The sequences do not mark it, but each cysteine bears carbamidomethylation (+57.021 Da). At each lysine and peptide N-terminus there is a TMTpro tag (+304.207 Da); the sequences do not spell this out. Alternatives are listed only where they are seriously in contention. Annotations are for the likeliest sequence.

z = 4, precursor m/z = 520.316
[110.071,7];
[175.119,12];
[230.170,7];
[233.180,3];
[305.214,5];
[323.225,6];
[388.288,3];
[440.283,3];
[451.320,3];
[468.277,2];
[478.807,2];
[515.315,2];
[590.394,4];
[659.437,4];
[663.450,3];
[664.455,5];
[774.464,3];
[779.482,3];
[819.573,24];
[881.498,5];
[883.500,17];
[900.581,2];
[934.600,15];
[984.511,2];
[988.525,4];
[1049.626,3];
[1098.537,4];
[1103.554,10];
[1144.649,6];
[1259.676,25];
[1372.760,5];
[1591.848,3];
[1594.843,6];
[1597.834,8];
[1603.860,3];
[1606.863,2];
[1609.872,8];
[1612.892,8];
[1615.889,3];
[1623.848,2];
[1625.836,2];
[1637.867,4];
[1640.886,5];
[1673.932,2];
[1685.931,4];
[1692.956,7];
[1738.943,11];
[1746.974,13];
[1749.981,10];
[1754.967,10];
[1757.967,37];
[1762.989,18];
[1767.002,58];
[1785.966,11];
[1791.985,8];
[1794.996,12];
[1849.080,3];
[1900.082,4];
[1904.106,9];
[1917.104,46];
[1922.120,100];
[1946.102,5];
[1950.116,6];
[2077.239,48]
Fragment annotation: 175.119 -> y1 +R, 819.573 -> y4 +LVK, 934.600 -> y5 +D, 1049.626 -> y6 +D, 468.277 -> b1 +Y, 900.581 -> b2 +K, 515.315 -> b3++ +E, 1144.649 -> b4 +D, 1259.676 -> b5 +D, 1372.760 -> b6 +L, 590.394 -> y2-NH3, 440.283 -> a1, 305.214 -> intact tag
Top candidate: YKEDDLVKR
ID confidence: firm, 99%
Mods: only the fixed ones | Calculated monoisotopic mass: 2077.2353 Da | Source protein: Transmembrane protein 63B (Tmem63b, A0ABK0LLA6) | Residues: 232-240 | Protein's organism: Rattus norvegicus | Measured neutral mass: 2077.235 Da | Residues the ladder does not order: V7-K8

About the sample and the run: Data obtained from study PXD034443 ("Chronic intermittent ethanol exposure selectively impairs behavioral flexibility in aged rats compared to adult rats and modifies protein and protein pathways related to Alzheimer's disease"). This one is from Rattus norvegicus. Recorded for this sample: material: hippocampus; time: young adult (8 weeks old at start); tmt mix: ethanol gavage and water gavage rats; fraction: 6. The proteins had been digested by trypsin. Instrument for these spectra: Q Exactive HF.